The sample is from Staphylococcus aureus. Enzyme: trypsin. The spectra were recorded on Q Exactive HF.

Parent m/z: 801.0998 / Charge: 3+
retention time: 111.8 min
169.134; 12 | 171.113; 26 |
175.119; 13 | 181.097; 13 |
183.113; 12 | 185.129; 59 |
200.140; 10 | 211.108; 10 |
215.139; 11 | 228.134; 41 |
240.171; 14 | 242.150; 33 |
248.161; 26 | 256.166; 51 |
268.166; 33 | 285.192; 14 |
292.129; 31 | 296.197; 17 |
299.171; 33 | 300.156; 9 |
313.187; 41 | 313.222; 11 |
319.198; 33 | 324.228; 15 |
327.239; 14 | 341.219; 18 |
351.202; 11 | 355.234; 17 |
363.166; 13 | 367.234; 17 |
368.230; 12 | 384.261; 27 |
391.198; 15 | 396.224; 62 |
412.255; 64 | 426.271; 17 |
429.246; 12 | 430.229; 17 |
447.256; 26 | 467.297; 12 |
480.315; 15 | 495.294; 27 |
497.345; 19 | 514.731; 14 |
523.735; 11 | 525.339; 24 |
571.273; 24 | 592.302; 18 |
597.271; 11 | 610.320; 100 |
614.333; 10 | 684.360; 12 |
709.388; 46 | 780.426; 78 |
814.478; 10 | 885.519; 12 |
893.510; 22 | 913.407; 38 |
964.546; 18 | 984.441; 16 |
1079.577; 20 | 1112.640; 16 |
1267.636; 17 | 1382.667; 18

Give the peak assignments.
ion	m/z
y2 +TK	248.161
y3 +A	319.198
y4 +Q	447.256
y5 +Y	610.320
y6 +V	709.388
y7 +A	780.426
y8 +L	893.510
y9 +A	964.546
y10 +D	1079.577
y12 +GM	1267.636
y13 +D	1382.667
b2 +AI	185.129
b3 +A	256.166
b4 +V	355.234
b5 +G	412.255
b6 +I	525.339
y4-18	429.246
y4-17	430.229
a4	327.239
a5	384.261
a6	497.345
int(AV)	171.113
int(QV-28)	200.140
int(QV)	228.134
int(IQ)	242.150
int(GIP)	268.166
int(YQ)	292.129
int(GIQ)	299.171
int(DAL)	300.156
int(IQV)	341.219
int(YQA)	363.166
int(VGIP)	367.234
int(VYQ)	391.198
int(PGIQ)	396.224
int(PGIQV)	495.294

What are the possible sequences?
1) AIAVGIPGIQVDGMDALAVYQATK - confident

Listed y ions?
y2, y3, y4, y5, y6, y7, y8, y9, y10, y12 and y13.

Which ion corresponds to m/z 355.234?
For m/z 355.234, the assignment is b4: the first 4 residues (AIAV), charge 1+.

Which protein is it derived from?
Pyruvate dehydrogenase E1 component subunit alpha (pdhA, P60089), residues 225 to 248.